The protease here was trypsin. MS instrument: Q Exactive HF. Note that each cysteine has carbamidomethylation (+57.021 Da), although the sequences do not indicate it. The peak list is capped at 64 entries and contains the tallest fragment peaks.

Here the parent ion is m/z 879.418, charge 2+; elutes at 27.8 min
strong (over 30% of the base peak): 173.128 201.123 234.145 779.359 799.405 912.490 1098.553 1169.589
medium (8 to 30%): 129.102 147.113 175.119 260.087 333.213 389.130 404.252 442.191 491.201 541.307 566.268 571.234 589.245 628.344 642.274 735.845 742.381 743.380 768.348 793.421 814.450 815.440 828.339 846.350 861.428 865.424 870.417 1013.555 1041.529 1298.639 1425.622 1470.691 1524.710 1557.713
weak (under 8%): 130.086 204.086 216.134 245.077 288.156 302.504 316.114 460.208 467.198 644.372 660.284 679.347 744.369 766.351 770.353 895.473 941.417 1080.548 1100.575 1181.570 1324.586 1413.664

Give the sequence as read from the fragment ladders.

The precursor's neutral mass is 1756.821 Da, given m/z 879.418 and charge 2+.

In the y series, reading runs from the C-terminus and begins at water plus a proton (19.018):
y1 147.113: +128.095 = K
y2 234.145: +87.032 = S
y3 333.213: +99.068 = V
y4 404.252: +71.039 = A
y5 541.307: +137.055 = H
y6 628.344: +87.037 = S
y7 742.381: +114.037 = N
y8 799.405: +57.024 = G
y9 912.490: +113.085 = L/I
y10 1041.529: +129.039 = E
y11 1098.553: +57.024 = G
y12 1169.589: +71.036 = A
y13 1298.639: +129.050 = E
y14 1413.664: +115.025 = D
y15 1470.691: +57.027 = G
y16 1557.713: +87.022 = S
Whole peptide (MH+) minus the last y ion: 200.12 = a gap, perhaps L/I + S, or T + V

b series, read from the N-terminus, beginning at a proton (1.007):
b2 201.123: +200.116 = a gap, perhaps L/I + S, or T + V
b3 288.156: +87.033 = S
b5 460.208: +172.052 = a gap, perhaps D + G
b6 589.245: +129.037 = E
b7 660.284: +71.039 = A
b? 846.350: +186.066 = a gap, perhaps W, or A + D, or E + G
b? 1425.622: +579.272 = an unread stretch
b? 1524.710: +99.088 = V
Remainder from the last b ion to MH+ minus water: 215.11 = a gap, perhaps K + S, or N + T, or Q + S

Putting the steps together: {200.116}SGDEAGELGNSHAVSK. This is not a full sequence. Leu and Ile weigh the same, so both are written L.

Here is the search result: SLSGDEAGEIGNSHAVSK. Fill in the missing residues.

The gap of 200.116 is SL, calculated 200.116.
Its calculated mass is 1756.823 Da, and the precursor gives 1756.821.

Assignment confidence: 99%
Ions assigned: y1+ at 147.113, y2+ at 234.145, y3+ at 333.213, y4+ at 404.252, y5+ at 541.307, y6+ at 628.344, y7+ at 742.381, y8+ at 799.405, y9+ at 912.490, y10+ at 1041.529, y11+ at 1098.553, y12+ at 1169.589, y13+ at 1298.639, y14+ at 1413.664, y15+ at 1470.691, y15++ at 735.845, y16+ at 1557.713, y16++ at 779.359, b2+ at 201.123, b3+ at 288.156, b5+ at 460.208, b6+ at 589.245, b7+ at 660.284, b9+ at 846.350, b15+ at 1425.622, b16+ at 1524.710, y1-H2O+ at 129.102, y1-NH3+ at 130.086, y2-H2O+ at 216.134, y9-NH3+ at 895.473, y11-H2O+ at 1080.548, y16-H2O++ at 770.353, b5-H2O+ at 442.191, b6-H2O+ at 571.234, b7-H2O+ at 642.274, b9-H2O+ at 828.339, b10-H2O+ at 941.417, a2+ at 173.128, precursor-H2O++ at 870.417, internal DE at 245.077, internal SGD at 260.087, internal DEA at 316.114, internal SGDE at 389.130